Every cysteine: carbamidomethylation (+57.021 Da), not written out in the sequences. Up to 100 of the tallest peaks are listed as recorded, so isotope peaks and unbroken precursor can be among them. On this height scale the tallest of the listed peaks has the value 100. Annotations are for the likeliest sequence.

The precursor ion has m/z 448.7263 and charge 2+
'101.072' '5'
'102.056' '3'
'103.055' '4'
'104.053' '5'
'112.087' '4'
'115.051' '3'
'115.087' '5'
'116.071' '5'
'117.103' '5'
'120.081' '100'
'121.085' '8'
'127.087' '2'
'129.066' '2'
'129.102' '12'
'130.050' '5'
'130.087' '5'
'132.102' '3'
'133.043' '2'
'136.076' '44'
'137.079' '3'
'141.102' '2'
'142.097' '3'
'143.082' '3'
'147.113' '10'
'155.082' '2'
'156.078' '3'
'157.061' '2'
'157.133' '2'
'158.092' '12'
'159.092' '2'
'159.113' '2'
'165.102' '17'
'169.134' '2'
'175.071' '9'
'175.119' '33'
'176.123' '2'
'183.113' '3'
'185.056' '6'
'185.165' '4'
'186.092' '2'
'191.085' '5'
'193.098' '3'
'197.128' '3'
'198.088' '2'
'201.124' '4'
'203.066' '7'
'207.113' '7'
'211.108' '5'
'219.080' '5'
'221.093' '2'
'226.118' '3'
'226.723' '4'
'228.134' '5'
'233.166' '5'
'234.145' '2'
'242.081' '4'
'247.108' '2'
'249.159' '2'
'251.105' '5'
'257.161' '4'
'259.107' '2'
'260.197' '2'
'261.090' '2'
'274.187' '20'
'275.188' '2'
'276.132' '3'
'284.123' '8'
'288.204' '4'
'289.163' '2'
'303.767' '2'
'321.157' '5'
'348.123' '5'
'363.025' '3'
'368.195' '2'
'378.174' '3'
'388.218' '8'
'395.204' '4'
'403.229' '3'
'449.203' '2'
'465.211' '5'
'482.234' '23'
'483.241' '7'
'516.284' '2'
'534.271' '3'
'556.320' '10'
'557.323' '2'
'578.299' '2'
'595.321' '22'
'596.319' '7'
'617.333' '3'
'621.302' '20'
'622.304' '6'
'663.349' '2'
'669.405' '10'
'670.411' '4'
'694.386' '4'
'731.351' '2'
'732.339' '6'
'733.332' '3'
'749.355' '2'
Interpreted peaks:
175.119 → y1 +R
395.204 → y3 +GY
482.234 → y4 +S
595.321 → y5 +I
694.386 → y6 +V
203.066 → b2 +DS
158.092 → y1-NH3
321.157 → y2-NH3
378.174 → y3-NH3
465.211 → y4-NH3
578.299 → y5-NH3
185.056 → b2-H2O
284.123 → b3-H2O
175.071 → a2
112.087 → imm(R-NH3)
136.076 → imm(Y)
137.079 → imm(Y) 13C
176.123 → y1 13C
483.241 → y4 13C
596.319 → y5 13C
Rank 1: DSVISGYR
Confidence: high
Modifications: none
Chemical formula: C38H61N11O14
Calculated mass: 895.4399 Da
Error: -2.1 ppm
Explained intensity: 32%
Cleavages seen: 5 of 7
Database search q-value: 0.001
Protein: Probable cytochrome P450 12a5, mitochondrial (Cyp12a5, Q9VE01)
Protein positions: 409-416
Order not fixed by the main ion series: D1-S2, G6-Y7

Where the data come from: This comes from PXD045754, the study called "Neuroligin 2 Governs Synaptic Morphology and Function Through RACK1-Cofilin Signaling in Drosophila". Organism: Drosophila melanogaster. Sample details: extract: affinity pull-down. Enzymatic digestion was performed using trypsin. Instrument: Q Exactive, HCD.